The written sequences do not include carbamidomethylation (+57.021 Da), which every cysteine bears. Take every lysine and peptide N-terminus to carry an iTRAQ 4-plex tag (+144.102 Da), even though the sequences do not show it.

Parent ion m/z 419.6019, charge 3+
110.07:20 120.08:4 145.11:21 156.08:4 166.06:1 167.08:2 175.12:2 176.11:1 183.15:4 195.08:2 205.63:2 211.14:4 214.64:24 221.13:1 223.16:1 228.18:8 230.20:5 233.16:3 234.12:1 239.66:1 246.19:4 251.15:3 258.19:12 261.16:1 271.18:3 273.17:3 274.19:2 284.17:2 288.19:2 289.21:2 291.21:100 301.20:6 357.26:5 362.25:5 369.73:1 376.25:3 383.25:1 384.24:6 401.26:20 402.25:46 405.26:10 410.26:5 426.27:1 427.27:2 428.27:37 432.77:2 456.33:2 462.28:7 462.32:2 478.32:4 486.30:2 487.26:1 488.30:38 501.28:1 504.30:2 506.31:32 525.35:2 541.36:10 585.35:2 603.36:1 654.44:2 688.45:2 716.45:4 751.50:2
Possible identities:
1. IFTPLLHK (0.99)
Mods: only the fixed ones
Chemical formula: C56[13C]6H101N13[15N]2O12
Calculated mass: 1255.7896 Da
Precursor mass error: -4.6 ppm
Backbone bonds with an ion: 7 of 7
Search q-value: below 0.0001
Order taken from the database: none
What each peak is:
110.07 20 imm(H)
120.08 4 imm(F)
145.11 21 cleaved tag
156.08 4 unassigned
166.06 1 unassigned
167.08 2 unassigned
175.12 2 unassigned
176.11 1 unassigned
183.15 4 internal PL-CO
195.08 2 unassigned
205.63 2 unassigned
211.14 4 internal PL
214.64 24 y2++
221.13 1 unassigned
223.16 1 internal LH-CO
228.18 8 unassigned
230.20 5 a1
233.16 3 unassigned
234.12 1 unassigned
239.66 1 unassigned
246.19 4 unassigned
251.15 3 internal LH
258.19 12 b1
261.16 1 unassigned
271.18 3 y3++
273.17 3 unassigned
274.19 2 y1-NH3
284.17 2 unassigned
288.19 2 unassigned
289.21 2 unassigned
291.21 100 y1
301.20 6 unassigned
357.26 5 unassigned
362.25 5 unassigned
369.73 1 unassigned
376.25 3 y5++
383.25 1 unassigned
384.24 6 unassigned
401.26 20 unassigned
402.25 46 unassigned
405.26 10 b2
410.26 5 y2-H2O
426.27 1 unassigned
427.27 2 unassigned
428.27 37 y2
432.77 2 unassigned
456.33 2 unassigned
462.28 7 unassigned
462.32 2 unassigned
478.32 4 a3
486.30 2 unassigned
487.26 1 unassigned
488.30 38 b3-H2O
501.28 1 unassigned
504.30 2 unassigned
506.31 32 b3
525.35 2 unassigned
541.36 10 y3
585.35 2 b4-H2O
603.36 1 b4
654.44 2 y4
688.45 2 a5
716.45 4 b5
751.50 2 y5

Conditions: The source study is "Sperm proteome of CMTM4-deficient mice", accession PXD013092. The sample material stems from Mus musculus. Sample details: material: sperm; itraq mix: Cmtm4 knockout and wild type. Proteins were proteolysed with trypsin. The experiment used Q Exactive as its mass spectrometer.